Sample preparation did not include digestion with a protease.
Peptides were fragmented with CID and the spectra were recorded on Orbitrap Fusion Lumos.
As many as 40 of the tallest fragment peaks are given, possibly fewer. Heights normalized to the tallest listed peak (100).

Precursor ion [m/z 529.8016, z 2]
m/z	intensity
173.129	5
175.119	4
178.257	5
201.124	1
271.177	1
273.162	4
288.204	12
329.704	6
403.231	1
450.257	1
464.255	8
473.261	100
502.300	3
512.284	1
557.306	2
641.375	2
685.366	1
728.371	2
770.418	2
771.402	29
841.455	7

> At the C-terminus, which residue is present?
Leucine or isoleucine (L/I).

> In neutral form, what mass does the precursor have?
1057.589 Da, which is the difference m/z − 1.00728 multiplied by 2.

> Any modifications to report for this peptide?
No, there is none to report.

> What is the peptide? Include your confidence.
SLAERVDRL, probability 0.98

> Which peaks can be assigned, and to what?
771.402 -> b7, 288.204 -> y2, 464.255 -> b8^2+, 841.455 -> y7-NH3, 329.704 -> y5^2+, 173.129 -> a2, 502.300 -> y4, 770.418 -> y6-NH3, 641.375 -> y5-NH3, 557.306 -> b5, 271.177 -> y2-NH3, 201.124 -> b2, 403.231 -> y3

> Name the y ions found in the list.
y2, y3, y4 and y5.

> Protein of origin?
Actin-binding protein WASF2 (WASF2, Q9Y6W5), residues 67 to 75.

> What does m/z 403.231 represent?
The ion y3 gives the peak at m/z 403.231; it corresponds to the last 3 residues (DRL), charge 1+.